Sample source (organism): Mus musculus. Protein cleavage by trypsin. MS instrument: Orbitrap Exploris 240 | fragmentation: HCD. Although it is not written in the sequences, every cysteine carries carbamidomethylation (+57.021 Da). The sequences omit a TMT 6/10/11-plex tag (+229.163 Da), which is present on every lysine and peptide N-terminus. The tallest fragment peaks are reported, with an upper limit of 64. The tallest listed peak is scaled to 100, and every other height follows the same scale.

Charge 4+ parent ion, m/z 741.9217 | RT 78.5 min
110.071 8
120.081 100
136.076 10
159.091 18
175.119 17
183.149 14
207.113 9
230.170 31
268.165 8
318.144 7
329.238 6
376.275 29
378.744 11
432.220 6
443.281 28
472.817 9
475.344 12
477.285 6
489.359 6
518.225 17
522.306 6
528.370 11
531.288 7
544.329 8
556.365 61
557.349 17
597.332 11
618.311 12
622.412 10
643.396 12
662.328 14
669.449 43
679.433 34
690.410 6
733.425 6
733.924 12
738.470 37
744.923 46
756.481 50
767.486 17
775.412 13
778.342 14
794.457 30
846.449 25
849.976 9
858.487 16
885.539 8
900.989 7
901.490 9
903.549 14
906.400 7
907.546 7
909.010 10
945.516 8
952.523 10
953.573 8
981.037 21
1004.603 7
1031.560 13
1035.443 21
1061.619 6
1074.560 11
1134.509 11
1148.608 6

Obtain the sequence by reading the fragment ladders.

The precursor appears at m/z 741.9217 with charge 4+; its neutral mass is 2963.658 Da.

y series, reading in from the C-terminus, initial value water plus a proton (19.018):
y1 175.119: +156.101 = R
y3 432.220: +257.101 = a gap, perhaps A + W, or C(+57.02) + P, or E + Q
y4 531.288: +99.068 = V
y5 662.328: +131.040 = M
y6 775.412: +113.084 = L/I
y7 846.449: +71.037 = A
y8 945.516: +99.067 = V
y9 1074.560: +129.044 = E
Interval from the last y ion to the full peptide (MH+): 1890.10 = unidentified residues

The b ladder begins at 1.007 (a proton) and is read from the N-terminus:
b1 329.238: +328.231 = V with the terminal +229.16
b2 443.281: +114.043 = N
b3 556.365: +113.084 = L/I
b4 669.449: +113.084 = L/I
b5 756.481: +87.032 = S
b6 903.549: +147.068 = F
b7 1004.603: +101.054 = T
b8 1061.619: +57.016 = G

From b 1061.619, y 1074.560 and the neutral mass: 829.49 = unidentified residues

Reading, N- to C-terminus: VNLLSFTG(829.49 Da)EVALMV(257.101 Da)R (unresolved stretches are given as masses). L stands for leucine or isoleucine, which have the same mass.

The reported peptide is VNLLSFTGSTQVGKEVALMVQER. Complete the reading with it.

STQVGK[TMT6plex] weighs 829.486, for the gap of 829.49.
QE weighs 257.101, for the gap of 257.101.
The whole peptide comes to 2963.652 Da, against 2963.658 measured.

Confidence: very high, 99%
Labelled peaks:
m/z 120.081: imm. F
m/z 556.365: b3
m/z 756.481: b5
m/z 744.923: y11(2+)
m/z 669.449: b4
m/z 738.470: b5-18
m/z 230.170: tag ion
m/z 794.457: y12(2+)
m/z 443.281: b2
m/z 846.449: y7
m/z 981.037: y16(2+)
m/z 175.119: y1
m/z 858.487: y13(2+)
m/z 903.549: b6
m/z 662.328: y5
m/z 1031.560: y17(2+)
m/z 775.412: y6
m/z 643.396: internal-VGKE
m/z 528.370: a3
m/z 1074.560: y9
m/z 952.523: y15(2+)
m/z 909.010: y14(2+)
m/z 849.976: y13-17(2+)
m/z 544.329: internal-GKE
m/z 945.516: y8
m/z 885.539: b6-18
m/z 531.288: y4
m/z 1004.603: b7
m/z 432.220: y3
m/z 329.238: b1
m/z 1061.619: b8
m/z 1148.608: y19(2+)